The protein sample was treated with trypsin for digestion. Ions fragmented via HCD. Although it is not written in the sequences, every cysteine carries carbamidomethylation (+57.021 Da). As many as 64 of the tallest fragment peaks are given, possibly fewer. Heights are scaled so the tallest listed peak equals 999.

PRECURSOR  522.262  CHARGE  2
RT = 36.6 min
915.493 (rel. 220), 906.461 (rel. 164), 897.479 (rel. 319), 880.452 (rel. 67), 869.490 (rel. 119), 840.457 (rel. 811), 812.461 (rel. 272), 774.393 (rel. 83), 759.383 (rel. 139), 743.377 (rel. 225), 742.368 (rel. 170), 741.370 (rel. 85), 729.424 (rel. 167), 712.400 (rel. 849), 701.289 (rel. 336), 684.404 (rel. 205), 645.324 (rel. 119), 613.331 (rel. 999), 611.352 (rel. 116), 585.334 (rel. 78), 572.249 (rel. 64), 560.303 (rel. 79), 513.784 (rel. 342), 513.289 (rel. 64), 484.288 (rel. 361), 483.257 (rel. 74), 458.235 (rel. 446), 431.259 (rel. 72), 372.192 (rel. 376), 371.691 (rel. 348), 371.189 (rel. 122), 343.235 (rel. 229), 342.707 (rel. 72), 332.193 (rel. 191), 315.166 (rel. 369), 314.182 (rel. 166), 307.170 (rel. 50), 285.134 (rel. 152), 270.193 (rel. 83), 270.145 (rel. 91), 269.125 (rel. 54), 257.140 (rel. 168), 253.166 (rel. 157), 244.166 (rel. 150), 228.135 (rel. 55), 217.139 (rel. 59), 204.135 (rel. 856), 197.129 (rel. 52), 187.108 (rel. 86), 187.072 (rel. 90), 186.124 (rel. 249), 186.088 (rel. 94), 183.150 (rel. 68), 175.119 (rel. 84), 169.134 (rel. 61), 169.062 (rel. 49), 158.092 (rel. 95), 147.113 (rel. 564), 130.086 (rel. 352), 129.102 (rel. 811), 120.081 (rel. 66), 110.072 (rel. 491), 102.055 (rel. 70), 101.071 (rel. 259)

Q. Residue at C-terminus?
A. Lysine, written K.

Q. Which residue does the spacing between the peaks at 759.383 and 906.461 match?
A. The interval measures 147.078 and matches phenylalanine (F), residue mass 147.068.

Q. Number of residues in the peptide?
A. Number of residues: 9.

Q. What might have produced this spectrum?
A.
1. HFDTAEPVK: 0.98

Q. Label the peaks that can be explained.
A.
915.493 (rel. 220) ?, 906.461 (rel. 164) y8, 897.479 (rel. 319) ?, 880.452 (rel. 67) ?, 869.490 (rel. 119) ?, 840.457 (rel. 811) ?, 812.461 (rel. 272) ?, 774.393 (rel. 83) ?, 759.383 (rel. 139) y7, 743.377 (rel. 225) ?, 742.368 (rel. 170) y7-NH3, 741.370 (rel. 85) y7-H2O, 729.424 (rel. 167) ?, 712.400 (rel. 849) ?, 701.289 (rel. 336) b6, 684.404 (rel. 205) ?, 645.324 (rel. 119) ?, 613.331 (rel. 999) ?, 611.352 (rel. 116) ?, 585.334 (rel. 78) ?, 572.249 (rel. 64) b5, 560.303 (rel. 79) ?, 513.784 (rel. 342) ?, 513.289 (rel. 64) ?, 484.288 (rel. 361) ?, 483.257 (rel. 74) ?, 458.235 (rel. 446) ?, 431.259 (rel. 72) ?, 372.192 (rel. 376) ?, 371.691 (rel. 348) ?, 371.189 (rel. 122) y7-H2O 2+, 343.235 (rel. 229) y3, 342.707 (rel. 72) ?, 332.193 (rel. 191) ?, 315.166 (rel. 369) ?, 314.182 (rel. 166) ?, 307.170 (rel. 50) ?, 285.134 (rel. 152) b2, 270.193 (rel. 83) ?, 270.145 (rel. 91) ?, 269.125 (rel. 54) ?, 257.140 (rel. 168) a2, 253.166 (rel. 157) ?, 244.166 (rel. 150) ?, 228.135 (rel. 55) ?, 217.139 (rel. 59) ?, 204.135 (rel. 856) ?, 197.129 (rel. 52) ?, 187.108 (rel. 86) ?, 187.072 (rel. 90) ?, 186.124 (rel. 249) ?, 186.088 (rel. 94) ?, 183.150 (rel. 68) ?, 175.119 (rel. 84) ?, 169.134 (rel. 61) ?, 169.062 (rel. 49) ?, 158.092 (rel. 95) ?, 147.113 (rel. 564) y1, 130.086 (rel. 352) y1-NH3, 129.102 (rel. 811) y1-H2O, 120.081 (rel. 66) immonium F, 110.072 (rel. 491) immonium H, 102.055 (rel. 70) immonium E, 101.071 (rel. 259) ?